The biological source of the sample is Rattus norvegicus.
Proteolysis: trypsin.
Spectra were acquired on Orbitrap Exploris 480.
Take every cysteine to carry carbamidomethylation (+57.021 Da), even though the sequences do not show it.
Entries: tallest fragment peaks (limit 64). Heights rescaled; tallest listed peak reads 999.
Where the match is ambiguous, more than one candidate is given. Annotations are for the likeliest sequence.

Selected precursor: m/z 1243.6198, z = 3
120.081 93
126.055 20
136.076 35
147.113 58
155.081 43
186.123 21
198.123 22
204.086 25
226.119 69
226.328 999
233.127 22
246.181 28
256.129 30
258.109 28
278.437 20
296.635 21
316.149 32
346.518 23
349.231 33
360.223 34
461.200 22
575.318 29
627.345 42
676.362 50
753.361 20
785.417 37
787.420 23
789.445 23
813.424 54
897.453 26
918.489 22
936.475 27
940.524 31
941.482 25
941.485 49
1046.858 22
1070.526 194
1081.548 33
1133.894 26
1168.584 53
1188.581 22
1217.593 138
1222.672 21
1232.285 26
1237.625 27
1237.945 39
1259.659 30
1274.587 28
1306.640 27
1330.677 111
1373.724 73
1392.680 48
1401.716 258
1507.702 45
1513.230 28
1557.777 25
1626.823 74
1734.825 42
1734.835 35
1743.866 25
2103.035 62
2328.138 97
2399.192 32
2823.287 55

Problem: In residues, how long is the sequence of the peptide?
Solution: It has 33 residues.

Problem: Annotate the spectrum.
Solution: y1 +K 147.113, y2 +V 246.181, y3 +N 360.223, y5 +SQ 575.318, y6 +T 676.362, y7 +I 789.445, y8 +E 918.489, y9 +Y 1081.548, y10 +S 1168.584, y12 +SH 1392.680, y13 +D 1507.702, y15 +NL 1734.825, y19 2103.035, y22 +PGA 2328.138, y23 +A 2399.192, b5 627.345, b6 +W 813.424, b7 +Q 941.485, b8 +E 1070.526, b9 +F 1217.593, b10 +L 1330.677, b11 +A 1401.716, b14 +PGA 1626.823, b17(2+) +PSA 941.482, b2-NH3(2+) 120.081, b16-NH3(2+) 897.453, a11 1373.724, precursor-H2O(3+) 1237.625, precursor-NH3(3+) 1237.945, internal PG 155.081, internal APG 226.119, internal APS 256.129, internal QE 258.109, internal LDS 316.149, Y immonium 136.076

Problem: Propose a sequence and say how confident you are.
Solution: {"RVEEIWQEFLAPGAPSAINLDSHSYEITSQNVK": 0.99}

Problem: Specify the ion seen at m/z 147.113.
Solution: m/z 147.113 is identified as y1, representing the last residue (K), charge 1+.

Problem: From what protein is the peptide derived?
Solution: Regulator of G-protein signaling 6 (Rgs6, P49801), residues 17 to 49 (shared; other genes: 1).

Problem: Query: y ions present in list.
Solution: y1, y2, y3, y5, y6, y7, y8, y9, y10, y12, y13, y15, y19, y22 and y23.